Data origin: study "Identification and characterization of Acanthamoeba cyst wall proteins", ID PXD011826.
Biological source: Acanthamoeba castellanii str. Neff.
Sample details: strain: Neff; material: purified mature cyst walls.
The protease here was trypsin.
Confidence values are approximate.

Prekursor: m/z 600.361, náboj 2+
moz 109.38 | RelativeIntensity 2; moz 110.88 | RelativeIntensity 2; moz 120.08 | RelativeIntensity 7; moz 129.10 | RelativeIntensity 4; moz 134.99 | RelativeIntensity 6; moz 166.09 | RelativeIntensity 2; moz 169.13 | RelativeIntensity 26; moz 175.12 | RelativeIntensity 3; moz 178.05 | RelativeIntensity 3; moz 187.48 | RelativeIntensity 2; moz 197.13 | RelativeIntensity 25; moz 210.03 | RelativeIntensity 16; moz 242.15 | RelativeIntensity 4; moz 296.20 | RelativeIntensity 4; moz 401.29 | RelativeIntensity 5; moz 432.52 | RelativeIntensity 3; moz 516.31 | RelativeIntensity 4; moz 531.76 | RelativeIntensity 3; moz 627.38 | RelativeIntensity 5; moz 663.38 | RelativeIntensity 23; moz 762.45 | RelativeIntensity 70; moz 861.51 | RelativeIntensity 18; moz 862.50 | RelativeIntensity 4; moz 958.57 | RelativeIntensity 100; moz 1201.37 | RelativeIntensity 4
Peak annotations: 120.08 = immonium F; 169.13 = internal-PV-CO; 175.12 = y1; 197.13 = internal-PV; 242.15 = b3; 296.20 = internal-PVV; 401.29 = y3; 516.31 = y4; 663.38 = y5; 762.45 = y6; 861.51 = y7; 958.57 = y8
Rank 1: GALPVVFDLLR
Certainty: 0.99
Other possibilities: none
Mods: none; Monoisotopic mass: 1198.7074 Da; Intensity explained: 84%; Bonds covered: 7 of 10; Protein: Vacuolar protein 8 (ACA1_119230, L8HMP1); Neutral mass: 1198.707 Da; Order taken from the database: G1-L3